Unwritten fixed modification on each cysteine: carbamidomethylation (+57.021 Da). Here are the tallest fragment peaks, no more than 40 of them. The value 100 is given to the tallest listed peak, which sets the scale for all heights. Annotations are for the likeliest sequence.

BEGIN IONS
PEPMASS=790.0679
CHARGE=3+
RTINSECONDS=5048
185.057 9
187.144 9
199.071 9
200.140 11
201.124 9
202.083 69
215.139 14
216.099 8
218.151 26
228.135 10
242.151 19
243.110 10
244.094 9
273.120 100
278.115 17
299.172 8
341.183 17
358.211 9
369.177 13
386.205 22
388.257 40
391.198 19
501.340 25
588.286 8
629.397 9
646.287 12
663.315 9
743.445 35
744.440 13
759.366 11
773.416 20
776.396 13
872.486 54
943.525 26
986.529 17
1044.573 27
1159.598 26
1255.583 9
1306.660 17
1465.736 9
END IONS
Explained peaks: y2 +AK (218.15) | y4 +GL (388.26) | y5 +L (501.34) | y6 +Q (629.40) | y7 +N (743.45) | y8 +E (872.49) | y9 +A (943.53) | y10 +T (1044.57) | y11 +D (1159.60) | y12 +F (1306.66) | b2 +SN (202.08) | b3 +A (273.12) | b4 +L (386.21) | b6 +YN (663.32) | b7 +L (776.40) | y2-H2O (200.14) | y2-NH3 (201.12) | b2-NH3 (185.06) | b4-NH3 (369.18) | b6-NH3 (646.29) | b7-NH3 (759.37) | a4 (358.21) | int QS (216.10) | int NL (228.14) | int LQ (242.15) | int NQ (243.11) | int EN (244.09) | int YN (278.12) | int NAL (299.17) | int LYN (391.20)
Rank 1: SNALYNLQSAFDTAENQLGLAK (0.99)
Monoisotopic mass: 2367.1707 Da
Error: +4.7 ppm
Share of listed intensity explained: 84%
Bond coverage: 15 of 21
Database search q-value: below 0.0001
Precursor neutral mass: 2367.182 Da
Order taken from the database: S1-N2, Y5-N6, Q8-A10, G19-L20, A21-K22

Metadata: The enzyme used for digestion was trypsin. Fragment ions were generated by HCD.